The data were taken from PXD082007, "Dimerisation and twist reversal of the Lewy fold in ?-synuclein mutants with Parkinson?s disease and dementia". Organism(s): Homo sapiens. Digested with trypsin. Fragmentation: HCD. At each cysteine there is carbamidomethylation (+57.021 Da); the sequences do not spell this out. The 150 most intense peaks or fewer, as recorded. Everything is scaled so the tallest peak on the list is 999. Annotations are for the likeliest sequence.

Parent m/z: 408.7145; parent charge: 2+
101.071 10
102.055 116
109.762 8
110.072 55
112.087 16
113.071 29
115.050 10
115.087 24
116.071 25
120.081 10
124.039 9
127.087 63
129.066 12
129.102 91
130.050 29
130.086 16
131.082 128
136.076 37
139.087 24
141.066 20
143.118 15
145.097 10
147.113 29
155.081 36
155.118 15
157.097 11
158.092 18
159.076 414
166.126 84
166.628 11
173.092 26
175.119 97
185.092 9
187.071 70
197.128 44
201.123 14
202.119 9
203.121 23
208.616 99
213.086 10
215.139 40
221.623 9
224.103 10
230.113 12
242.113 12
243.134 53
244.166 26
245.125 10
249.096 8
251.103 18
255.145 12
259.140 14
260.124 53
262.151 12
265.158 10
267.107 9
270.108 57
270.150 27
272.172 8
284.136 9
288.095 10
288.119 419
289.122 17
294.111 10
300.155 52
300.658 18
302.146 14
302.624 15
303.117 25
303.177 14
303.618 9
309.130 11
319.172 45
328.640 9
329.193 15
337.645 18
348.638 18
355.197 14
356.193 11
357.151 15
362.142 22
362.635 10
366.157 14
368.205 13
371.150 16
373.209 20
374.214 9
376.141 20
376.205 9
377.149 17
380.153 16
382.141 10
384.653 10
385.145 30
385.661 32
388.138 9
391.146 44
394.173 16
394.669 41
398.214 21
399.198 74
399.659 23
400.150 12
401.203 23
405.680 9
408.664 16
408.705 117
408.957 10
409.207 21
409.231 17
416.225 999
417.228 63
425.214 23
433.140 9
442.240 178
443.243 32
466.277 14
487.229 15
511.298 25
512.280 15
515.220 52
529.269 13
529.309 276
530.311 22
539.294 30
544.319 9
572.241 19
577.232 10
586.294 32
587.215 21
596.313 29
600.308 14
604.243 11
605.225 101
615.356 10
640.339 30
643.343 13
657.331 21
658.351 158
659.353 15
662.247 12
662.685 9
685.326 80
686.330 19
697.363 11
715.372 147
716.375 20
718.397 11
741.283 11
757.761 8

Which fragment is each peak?
y1	175.119
y2	262.151
y3	319.172
y4	416.225
y4(2+)	208.616
y5	529.309
y5(2+)	265.158
y6	658.351
y7	715.372
b2	159.076
b3	288.119
b4	401.203
y1-17	158.092
y2-17	245.125
y3-17	302.146
y4-18	398.214
y4-17	399.198
y5-18	511.298
y5-17	512.280
y6-18	640.339
y7-18	697.363
b2-18	141.066
b3-18	270.108
a2	131.082
a3	260.124
a4	373.209
internal PG-28	127.087
internal PG	155.081
internal GE	187.071
internal EL-28	215.139
internal PGS-18	224.103
internal PGS	242.113
internal EL	243.134
internal GEL	300.155
internal LPGS	355.197
Imm-E	102.055
Imm-R-17	112.087
b3 M+1	289.122
a4 M+1	374.214
y4 M+1	417.228
y5 M+1	530.311
y6 M+1	659.353
y7 M+1	716.375

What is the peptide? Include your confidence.
TGELPGSR (very high, 99%)

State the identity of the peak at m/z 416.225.
The ion at m/z 416.225 is y4, corresponding to the last 4 residues (PGSR), charge 1+.

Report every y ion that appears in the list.
y1, y2, y3, y4, y5, y6 and y7.

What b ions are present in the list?
b2, b3 and b4.

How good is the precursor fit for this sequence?
m/z calculated: 408.7141. Resulting error: +0.9 ppm.